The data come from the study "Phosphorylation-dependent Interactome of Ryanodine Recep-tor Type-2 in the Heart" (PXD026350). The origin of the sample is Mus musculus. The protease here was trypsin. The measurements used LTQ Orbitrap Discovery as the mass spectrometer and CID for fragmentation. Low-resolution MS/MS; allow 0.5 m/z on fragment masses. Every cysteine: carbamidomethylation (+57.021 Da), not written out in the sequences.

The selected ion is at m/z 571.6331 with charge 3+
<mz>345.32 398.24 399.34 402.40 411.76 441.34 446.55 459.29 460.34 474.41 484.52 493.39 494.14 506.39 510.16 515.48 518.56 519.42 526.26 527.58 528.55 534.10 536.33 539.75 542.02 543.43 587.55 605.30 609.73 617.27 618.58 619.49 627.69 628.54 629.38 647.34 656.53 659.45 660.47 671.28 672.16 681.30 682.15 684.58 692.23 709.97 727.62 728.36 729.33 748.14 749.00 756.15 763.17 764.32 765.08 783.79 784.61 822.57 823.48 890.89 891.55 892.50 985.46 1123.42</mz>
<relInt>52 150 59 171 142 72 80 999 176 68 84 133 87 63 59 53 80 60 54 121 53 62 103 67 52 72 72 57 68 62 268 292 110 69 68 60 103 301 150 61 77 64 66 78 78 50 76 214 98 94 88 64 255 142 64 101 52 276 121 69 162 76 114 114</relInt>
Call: GQSVQQ(+0.98)VYYSIGALAK - 0.50 or GQSVQ(+0.98)QVYYSIGALAK - 0.40 or GQ(+0.98)SVQQVYYSIGALAK - 0.05
The site of the modification is ambiguous.
Protein's organism: Mus musculus | Precursor neutral mass: 1711.877 Da
Peak annotations (top candidate):
y(4) 402.40
y(8)(2+) 411.76
y(5)-H2O 441.34
b(8)(2+) 446.55
y(5) 459.29
y(5) isotope 460.34
y(9)-H2O(2+) 484.52
y(9)(2+) 493.39
b(11)(2+) 627.69
b(12)(2+) 656.53
y(7) 659.45
y(7) isotope 660.47
b(7) 728.36
b(7) isotope 729.33
b(15)(2+) 783.79
y(8) 822.57
y(8) isotope 823.48
b(8) 891.55
b(8) isotope 892.50
y(9) 985.46